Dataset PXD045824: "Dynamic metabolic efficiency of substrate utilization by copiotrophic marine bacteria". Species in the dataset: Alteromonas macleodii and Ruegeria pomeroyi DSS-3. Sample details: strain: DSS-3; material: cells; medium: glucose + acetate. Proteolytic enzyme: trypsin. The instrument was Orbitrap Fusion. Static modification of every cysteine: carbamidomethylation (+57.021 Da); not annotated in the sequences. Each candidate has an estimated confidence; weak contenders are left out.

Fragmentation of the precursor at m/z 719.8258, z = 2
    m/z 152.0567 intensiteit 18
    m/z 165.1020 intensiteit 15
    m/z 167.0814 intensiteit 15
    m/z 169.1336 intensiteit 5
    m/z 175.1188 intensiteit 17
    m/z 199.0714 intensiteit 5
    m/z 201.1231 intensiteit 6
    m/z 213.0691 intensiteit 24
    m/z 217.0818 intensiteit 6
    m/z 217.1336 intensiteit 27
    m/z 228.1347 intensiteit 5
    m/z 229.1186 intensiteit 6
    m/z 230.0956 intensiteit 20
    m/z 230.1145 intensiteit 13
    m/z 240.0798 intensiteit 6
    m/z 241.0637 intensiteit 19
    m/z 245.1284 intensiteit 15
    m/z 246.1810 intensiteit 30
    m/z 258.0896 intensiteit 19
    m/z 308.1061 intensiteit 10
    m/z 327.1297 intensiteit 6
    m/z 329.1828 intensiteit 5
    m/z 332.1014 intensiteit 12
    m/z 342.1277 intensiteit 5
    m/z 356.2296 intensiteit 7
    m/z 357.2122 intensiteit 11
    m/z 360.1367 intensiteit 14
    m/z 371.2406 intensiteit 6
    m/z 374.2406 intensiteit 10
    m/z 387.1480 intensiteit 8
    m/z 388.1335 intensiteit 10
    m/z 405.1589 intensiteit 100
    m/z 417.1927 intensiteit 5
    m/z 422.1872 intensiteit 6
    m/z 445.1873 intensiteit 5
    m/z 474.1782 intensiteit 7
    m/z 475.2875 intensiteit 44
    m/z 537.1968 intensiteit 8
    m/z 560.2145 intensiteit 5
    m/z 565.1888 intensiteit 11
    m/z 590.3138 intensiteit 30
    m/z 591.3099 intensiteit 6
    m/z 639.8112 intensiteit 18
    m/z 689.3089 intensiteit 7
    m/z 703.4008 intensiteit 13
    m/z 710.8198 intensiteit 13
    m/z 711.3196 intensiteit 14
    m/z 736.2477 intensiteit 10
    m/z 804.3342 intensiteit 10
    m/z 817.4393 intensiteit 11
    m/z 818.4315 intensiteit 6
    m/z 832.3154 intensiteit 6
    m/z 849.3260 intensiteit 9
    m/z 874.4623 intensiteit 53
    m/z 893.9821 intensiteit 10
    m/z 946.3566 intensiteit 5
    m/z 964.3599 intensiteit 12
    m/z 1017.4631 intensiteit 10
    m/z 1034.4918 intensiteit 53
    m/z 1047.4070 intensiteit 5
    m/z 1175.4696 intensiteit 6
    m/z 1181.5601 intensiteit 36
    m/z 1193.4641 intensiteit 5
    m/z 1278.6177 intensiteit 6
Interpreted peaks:
ion	m/z
internal DT-H2O	199.07
internal ID-CO	201.12
internal DT	217.08
internal PF-CO	217.13
internal NI	228.13
internal ID	229.12
a2	230.10
internal TQ	230.11
b2-H2O	240.08
internal PF	245.13
y2	246.18
b2	258.09
internal FC	308.11
internal TQV	329.18
internal CGN	332.10
y3-H2O	356.23
y3-NH3	357.21
y3	374.24
b3-H2O	387.15
b3	405.16
internal CGNI	445.19
y4	475.29
a4	537.20
b4	565.19
y5	590.31
y11^2	639.81
internal PFCGNI	689.31
y6	703.40
parent-H2O^2	710.82
parent-NH3^2	711.32
b6	736.25
y7	817.44
b7-NH3	832.32
y8	874.46
b8-H2O	946.36
b8	964.36
y9-NH3	1017.46
y9	1034.49
b9-H2O	1047.41
b10-H2O	1175.47
y10	1181.56
b10	1193.46
y11	1278.62
Best candidate: CPFCGNIDTQVK (prob. 99%)
Mods: only the fixed ones
Formula: C60H95N17O20S2
Cleavages seen: 10 of 11
Neutral mass: 1437.637 Da